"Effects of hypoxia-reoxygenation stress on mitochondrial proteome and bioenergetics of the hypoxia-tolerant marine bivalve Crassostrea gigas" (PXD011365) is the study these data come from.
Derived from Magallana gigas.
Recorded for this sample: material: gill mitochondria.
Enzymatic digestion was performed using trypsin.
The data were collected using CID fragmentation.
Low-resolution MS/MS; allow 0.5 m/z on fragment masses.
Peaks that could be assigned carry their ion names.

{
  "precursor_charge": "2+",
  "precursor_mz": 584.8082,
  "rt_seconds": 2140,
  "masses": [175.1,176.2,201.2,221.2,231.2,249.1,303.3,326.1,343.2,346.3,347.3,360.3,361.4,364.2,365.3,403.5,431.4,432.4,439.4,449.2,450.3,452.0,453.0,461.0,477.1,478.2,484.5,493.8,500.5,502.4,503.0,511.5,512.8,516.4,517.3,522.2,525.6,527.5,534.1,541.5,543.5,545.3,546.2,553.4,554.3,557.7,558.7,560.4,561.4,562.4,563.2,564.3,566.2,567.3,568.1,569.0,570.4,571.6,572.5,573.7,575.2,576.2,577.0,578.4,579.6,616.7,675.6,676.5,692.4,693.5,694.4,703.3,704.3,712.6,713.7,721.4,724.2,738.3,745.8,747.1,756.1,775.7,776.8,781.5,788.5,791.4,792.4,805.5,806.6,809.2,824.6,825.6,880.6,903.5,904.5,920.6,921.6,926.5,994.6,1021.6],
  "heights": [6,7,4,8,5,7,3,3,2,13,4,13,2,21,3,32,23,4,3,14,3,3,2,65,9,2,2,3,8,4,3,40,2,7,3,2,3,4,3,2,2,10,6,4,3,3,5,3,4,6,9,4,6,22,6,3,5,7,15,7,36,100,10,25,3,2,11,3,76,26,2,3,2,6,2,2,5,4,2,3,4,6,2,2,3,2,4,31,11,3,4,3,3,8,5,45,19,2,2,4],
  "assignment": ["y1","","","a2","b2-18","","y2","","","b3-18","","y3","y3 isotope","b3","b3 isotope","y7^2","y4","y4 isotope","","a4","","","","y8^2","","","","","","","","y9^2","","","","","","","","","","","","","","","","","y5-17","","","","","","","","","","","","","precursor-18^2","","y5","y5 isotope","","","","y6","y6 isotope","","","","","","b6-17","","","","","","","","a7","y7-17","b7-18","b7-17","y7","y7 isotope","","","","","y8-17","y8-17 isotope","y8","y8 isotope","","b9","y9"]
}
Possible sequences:
1. FTDINFAGKR 0.99
Molecular formula: C53H81N15O15 | Precursor mass error: -1.5 ppm | Cleavages seen: 9 of 9 | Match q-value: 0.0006 | Precursor neutral mass: 1167.602 Da